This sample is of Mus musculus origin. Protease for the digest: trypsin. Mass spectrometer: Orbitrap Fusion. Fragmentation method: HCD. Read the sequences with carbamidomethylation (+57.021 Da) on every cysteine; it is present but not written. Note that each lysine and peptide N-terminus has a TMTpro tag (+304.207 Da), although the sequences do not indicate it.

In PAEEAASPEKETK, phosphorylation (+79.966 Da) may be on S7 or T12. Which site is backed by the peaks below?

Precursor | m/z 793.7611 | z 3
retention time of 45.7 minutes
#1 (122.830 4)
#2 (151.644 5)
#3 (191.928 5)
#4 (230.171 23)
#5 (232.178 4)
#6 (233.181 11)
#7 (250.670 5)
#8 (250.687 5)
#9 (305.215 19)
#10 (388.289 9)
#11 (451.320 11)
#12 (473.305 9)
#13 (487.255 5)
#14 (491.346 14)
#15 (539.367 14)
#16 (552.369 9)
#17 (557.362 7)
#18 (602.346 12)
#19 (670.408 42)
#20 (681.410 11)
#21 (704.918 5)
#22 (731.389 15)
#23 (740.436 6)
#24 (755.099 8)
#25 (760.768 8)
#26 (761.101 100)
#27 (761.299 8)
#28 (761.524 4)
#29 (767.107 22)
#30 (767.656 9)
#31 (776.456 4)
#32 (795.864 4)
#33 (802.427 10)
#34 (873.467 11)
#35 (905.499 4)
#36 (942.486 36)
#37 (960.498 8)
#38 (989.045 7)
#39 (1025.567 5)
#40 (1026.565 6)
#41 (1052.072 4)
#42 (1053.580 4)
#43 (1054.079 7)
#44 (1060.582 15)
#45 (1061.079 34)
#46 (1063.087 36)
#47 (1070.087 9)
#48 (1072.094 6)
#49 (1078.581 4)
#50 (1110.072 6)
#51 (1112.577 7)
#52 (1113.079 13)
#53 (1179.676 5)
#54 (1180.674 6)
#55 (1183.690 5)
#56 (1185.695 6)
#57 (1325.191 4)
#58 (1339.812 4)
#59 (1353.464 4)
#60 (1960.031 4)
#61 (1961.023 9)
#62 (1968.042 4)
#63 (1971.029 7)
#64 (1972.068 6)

It is on S7, making the peptide PAEEAAS[Phospho]PEKETK. Modification at S7 explains y(2) at 552.369, y(6)^2+ at 670.408 and y(3) at 681.410; modification at T12 does not.

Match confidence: 0.99
Identified fragments:
- precursor-H3PO4^3+, 761.101
- y(6)^2+, 670.408
- b(7)-H3PO4, 942.486
- intact tag, 305.215
- b(4), 731.389
- b(3), 602.346
- b(6), 873.467
- y(3), 681.410
- y(1), 451.320
- b(5), 802.427
- y(2), 552.369
- b(2), 473.305
- y(4)^2+, 557.362
- y(8)-H3PO4^2+, 740.436
- y(7)-H3PO4^2+, 704.918
- y(6), 1339.812